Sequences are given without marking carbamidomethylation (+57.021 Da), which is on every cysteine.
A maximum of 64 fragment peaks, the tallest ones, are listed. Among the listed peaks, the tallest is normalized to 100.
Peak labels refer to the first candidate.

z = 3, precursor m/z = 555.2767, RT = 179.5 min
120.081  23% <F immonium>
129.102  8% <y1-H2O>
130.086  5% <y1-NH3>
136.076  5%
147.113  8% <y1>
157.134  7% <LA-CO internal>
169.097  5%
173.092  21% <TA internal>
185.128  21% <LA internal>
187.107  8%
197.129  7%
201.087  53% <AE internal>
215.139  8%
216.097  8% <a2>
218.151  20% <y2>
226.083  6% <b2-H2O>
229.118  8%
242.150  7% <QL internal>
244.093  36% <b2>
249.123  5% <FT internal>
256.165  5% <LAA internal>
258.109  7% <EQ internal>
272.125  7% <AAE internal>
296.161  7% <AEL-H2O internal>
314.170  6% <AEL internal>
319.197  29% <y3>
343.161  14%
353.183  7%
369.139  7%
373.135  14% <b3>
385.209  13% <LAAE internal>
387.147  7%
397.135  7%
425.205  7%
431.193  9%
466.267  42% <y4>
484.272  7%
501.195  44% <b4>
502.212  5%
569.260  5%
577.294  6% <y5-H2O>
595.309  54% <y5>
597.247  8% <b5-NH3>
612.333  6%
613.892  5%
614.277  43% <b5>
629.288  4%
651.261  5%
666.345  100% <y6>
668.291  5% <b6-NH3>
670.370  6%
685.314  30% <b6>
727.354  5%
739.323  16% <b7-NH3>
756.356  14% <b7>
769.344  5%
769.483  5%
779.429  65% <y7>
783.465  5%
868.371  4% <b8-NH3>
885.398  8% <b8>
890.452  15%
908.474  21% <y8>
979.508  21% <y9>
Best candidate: NQ[+0.9840]EQLAAELAEFTAK - 65%; N[+0.9840]QEQLAAELAEFTAK - 35%
The doubt is over which residue is modified.
Protein match: Radixin (RDX, P35241) | Protein positions: 413-427

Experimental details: The sample under study is from Homo sapiens. Recorded for this sample: material: cells. The peptides result from digestion with trypsin. The technique used to fragment the peptides was HCD.